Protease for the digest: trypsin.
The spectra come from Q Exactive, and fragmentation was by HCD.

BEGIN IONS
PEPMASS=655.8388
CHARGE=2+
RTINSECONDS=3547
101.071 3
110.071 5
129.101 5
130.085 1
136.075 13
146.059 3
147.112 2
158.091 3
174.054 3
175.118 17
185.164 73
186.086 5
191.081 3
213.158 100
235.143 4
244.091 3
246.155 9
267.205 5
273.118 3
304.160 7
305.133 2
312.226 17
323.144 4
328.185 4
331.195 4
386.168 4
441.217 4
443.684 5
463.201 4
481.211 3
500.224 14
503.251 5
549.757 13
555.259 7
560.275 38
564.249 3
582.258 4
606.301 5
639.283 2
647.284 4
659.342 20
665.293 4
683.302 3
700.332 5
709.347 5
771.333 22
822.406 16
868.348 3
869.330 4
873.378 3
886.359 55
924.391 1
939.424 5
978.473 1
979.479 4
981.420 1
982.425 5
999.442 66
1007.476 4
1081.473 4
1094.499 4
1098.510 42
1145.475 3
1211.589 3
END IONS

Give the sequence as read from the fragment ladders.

The 2+ precursor ion, m/z 655.8388, has neutral mass 1309.663 Da.

y ladder (C-terminus first), start = water + proton (19.018):
y1 175.118: +156.100 = R
y2 304.160: +129.042 = E
y3 441.217: +137.057 = H
y4 555.259: +114.042 = N
y6 771.333: +216.074 = possibly D + T, or E + S (order not shown)
y7 886.359: +115.026 = D
y8 999.442: +113.083 = L/I
y9 1098.510: +99.068 = V
y10 1211.589: +113.079 = L/I
The last y ion falls 99.08 short of MH+, which corresponds to V

We read the b series from the N-terminus, starting from a proton (1.007):
b2 213.158: +212.151 = possibly L/I + V (order not shown)
b3 312.226: +99.068 = V

What the steps support is VLVLD[gap 216.074]NHER; they leave the rest open. I and L are not distinguished.

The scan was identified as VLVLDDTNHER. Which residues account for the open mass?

DT accounts for the 216.074 gap (calc. 216.075).
The whole peptide comes to 1309.663 Da, against 1309.663 measured.

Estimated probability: 99%
Explained peaks:
  175.118 y1
  304.160 y2
  441.217 y3
  555.259 y4
  771.333 y6
  386.168 y6(2+)
  886.359 y7
  443.684 y7(2+)
  999.442 y8
  500.224 y8(2+)
  1098.510 y9
  549.757 y9(2+)
  1211.589 y10
  606.301 y10(2+)
  213.158 b2
  312.226 b3
  158.091 y1-NH3
  639.283 y5-NH3
  868.348 y7-H2O
  869.330 y7-NH3
  185.164 a2
  328.185 internal VLD
  110.071 imm(H)